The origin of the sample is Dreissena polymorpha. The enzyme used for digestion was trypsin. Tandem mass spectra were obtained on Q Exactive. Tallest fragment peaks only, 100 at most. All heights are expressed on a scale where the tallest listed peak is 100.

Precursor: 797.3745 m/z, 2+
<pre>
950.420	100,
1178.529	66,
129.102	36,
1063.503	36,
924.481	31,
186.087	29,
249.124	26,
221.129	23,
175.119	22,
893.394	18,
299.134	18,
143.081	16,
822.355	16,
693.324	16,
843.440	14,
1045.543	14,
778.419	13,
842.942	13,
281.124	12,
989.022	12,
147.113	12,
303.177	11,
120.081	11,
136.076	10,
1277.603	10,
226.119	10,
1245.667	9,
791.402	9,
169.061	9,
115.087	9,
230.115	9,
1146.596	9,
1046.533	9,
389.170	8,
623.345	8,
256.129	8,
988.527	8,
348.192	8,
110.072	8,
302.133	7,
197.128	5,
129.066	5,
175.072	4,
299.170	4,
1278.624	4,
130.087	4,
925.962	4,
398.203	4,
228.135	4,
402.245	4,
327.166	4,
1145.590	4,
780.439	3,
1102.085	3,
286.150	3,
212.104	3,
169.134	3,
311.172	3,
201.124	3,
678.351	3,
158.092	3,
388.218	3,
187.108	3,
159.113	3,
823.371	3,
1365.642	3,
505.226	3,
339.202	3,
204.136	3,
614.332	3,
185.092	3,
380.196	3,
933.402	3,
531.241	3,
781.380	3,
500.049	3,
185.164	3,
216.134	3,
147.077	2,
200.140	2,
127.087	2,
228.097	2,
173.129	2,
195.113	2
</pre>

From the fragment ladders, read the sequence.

The precursor appears at m/z 797.3745 with charge 2+; its neutral mass is 1592.734 Da.

Beginning at water plus a proton (19.018), read the y ions from the C-terminus:
y1 175.119: +156.101 = R
y2 303.177: +128.058 = Q
y3 402.245: +99.068 = V
y5 693.324: +291.079 = possibly C(+57.02) + M
y6 822.355: +129.031 = E
y7 893.394: +71.039 = A
y8 950.420: +57.026 = G
y9 1063.503: +113.083 = L/I
y10 1178.529: +115.026 = D
y11 1277.603: +99.074 = V
MH+ minus the last y ion: 316.14 = possibly C(+57.02) + R

For the b series, read from the N-terminus and start from a proton (1.007):
b2 143.081: +142.074 = a gap consistent with A + A
b3 230.115: +87.034 = S
b(n) 531.241: +301.126 = possibly D + W

Joining the ladders at b 230.115 and y 1277.603: 87.03 = S

These steps get as far as <gap 142.074>SSVDLGAE<gap 291.079>VQR, leaving the gaps open. Read L as L or I.

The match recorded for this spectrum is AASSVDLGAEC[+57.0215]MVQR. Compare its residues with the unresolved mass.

142.074: AA, 142.074 by calculation
291.079: C[+57.0215]M, 291.071 by calculation
Whole peptide: calculated 1592.729 Da, measured 1592.734.

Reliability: secure, 99%
What each peak is:
a(2)	115.087
internal GA	129.066
b(2)	143.081
internal SS-CO	147.077
y(1)-NH3	158.092
internal SV-CO	159.113
internal SS	175.072
y(1)	175.119
internal SV	187.108
internal VQ-CO	200.140
b(3)-H2O	212.104
internal VQ	228.135
b(3)	230.115
y(2)-NH3	286.150
b(4)-H2O	299.134
internal SVD	302.133
y(2)	303.177
internal SSVD	389.170
b(5)-H2O	398.203
y(3)	402.245
b(6)	531.241
y(5)	693.324
y(6)	822.355
y(7)	893.394
y(8)-NH3	933.402
y(8)	950.420
y(9)	1063.503
y(10)	1178.529
y(11)	1277.603